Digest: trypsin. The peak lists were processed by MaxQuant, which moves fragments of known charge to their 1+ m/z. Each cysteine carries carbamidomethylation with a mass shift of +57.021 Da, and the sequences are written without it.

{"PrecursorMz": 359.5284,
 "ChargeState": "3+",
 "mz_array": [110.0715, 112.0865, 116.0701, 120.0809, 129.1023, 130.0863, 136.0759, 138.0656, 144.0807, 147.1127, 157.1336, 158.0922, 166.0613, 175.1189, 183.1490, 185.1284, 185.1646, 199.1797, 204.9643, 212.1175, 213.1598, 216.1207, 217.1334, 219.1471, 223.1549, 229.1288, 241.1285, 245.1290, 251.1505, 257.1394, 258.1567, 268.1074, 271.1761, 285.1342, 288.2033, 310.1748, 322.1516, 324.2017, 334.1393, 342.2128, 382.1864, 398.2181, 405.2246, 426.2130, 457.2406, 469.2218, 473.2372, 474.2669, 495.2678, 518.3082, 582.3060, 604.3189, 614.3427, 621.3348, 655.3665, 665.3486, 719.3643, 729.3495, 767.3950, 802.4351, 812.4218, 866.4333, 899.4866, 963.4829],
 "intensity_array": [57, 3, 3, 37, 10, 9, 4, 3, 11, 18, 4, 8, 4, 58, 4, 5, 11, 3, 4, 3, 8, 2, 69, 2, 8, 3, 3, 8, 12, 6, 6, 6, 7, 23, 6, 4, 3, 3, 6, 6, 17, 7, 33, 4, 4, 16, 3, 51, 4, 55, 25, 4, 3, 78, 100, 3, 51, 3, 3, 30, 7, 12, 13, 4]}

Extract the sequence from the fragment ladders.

With m/z 359.5284 and charge 3+, the precursor has a neutral mass of 1075.563 Da.

y series read C-terminus first; origin at water plus a proton (19.018):
y1 175.1189: +156.1011 = R
y2 322.1516: +147.0327 = M(+15.99)
y3 469.2218: +147.0702 = F
y4 582.3060: +113.0842 = L/I
y5 719.3643: +137.0583 = H
y6 866.4333: +147.0690 = F
y7 963.4829: +97.0496 = P
Difference between MH+ and the last y ion: 113.09 = L/I

Peptide match LPFHLFM[Oxidation]R; calc. mass 1075.564 Da. The ladders do not distinguish L from I.

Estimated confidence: 0.99
Annotation:
ion	m/z
y1	175.1189
y2	322.1516
y3	469.2218
y4	582.3060
y5	719.3643
y6	866.4333
y7	963.4829
b4	495.2678
y1-NH3	158.0922
y2-CH4SO	258.1567
y3-CH4SO	405.2246
y4-CH4SO	518.3082
y5-CH4SO	655.3665
y6-CH4SO	802.4351
y7-CH4SO	899.4866
a2	183.1490
internal-PFH	382.1864
internal-FHL	398.2181
Imm-H	110.0715
Imm-R-NH3	112.0865
Imm-F	120.0809